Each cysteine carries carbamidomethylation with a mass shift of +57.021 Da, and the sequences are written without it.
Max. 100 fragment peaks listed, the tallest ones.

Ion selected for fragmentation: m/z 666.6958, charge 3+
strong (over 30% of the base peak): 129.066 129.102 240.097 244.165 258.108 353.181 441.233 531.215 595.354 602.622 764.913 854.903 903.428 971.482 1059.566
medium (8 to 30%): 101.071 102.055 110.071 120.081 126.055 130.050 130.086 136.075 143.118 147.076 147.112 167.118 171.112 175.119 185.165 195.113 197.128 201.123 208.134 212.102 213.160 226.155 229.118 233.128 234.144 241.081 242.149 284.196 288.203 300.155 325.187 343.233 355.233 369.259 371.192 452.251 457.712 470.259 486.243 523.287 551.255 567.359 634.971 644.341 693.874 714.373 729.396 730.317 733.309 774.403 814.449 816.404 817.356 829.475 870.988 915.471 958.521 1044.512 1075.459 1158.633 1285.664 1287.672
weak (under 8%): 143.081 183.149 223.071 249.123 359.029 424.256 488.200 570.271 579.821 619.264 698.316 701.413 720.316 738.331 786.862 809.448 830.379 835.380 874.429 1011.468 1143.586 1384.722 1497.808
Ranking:
1. EQLVAAVEVTEQETKVPK, probability 99%
Chemical formula: C87H148N22O31; Calculated mass: 1997.0681 Da; Cleavages seen: 14 of 17; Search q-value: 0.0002; Source protein: Isoform 3 of Obscurin (OBSCN, Q5VST9-3); Location: 6213-6230; Precursor neutral mass: 1997.066 Da; Residues whose order the peaks leave open: E1-Q2, E13-K15
Identified fragments: y1 = 147.112, y2 = 244.165, y3 = 343.233, y6 = 701.413, y7 = 829.475, y8 = 958.521, y9 = 1059.566, y10 = 1158.633, y10^2 = 579.821, y11 = 1287.672, y11^2 = 644.341, y12^2 = 693.874, y13^2 = 729.396, y14^2 = 764.913, y15^2 = 814.449, y16^2 = 870.988, b2 = 258.108, b3 = 371.192, b4 = 470.259, y1-H2O = 129.102, y1-NH3 = 130.086, y2-H2O = 226.155, b2-H2O = 240.097, b2-NH3 = 241.081, b3-H2O = 353.181, b4-H2O = 452.251, b5-H2O = 523.287, a1 = 102.055, internal-VAA = 242.149, internal-LVA = 284.196, internal-AVE = 300.155, internal-LVAA = 355.233, internal-TEQE = 488.200, Imm-Q = 101.071

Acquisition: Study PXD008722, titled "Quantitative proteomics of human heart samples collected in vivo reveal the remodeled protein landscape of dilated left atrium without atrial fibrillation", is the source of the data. Source species: Homo sapiens. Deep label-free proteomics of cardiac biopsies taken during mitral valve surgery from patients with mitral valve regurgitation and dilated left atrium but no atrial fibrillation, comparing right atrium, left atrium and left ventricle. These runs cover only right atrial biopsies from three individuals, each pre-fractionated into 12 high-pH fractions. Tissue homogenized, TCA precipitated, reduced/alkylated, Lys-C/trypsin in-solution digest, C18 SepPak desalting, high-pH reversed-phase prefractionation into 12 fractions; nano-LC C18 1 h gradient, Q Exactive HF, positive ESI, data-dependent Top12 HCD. Experimental condition: material: right atrium biopsy; clinical group: mitral valve regurgitation; fraction: 9. Cleaved with trypsin. Ion dissociation was performed by HCD.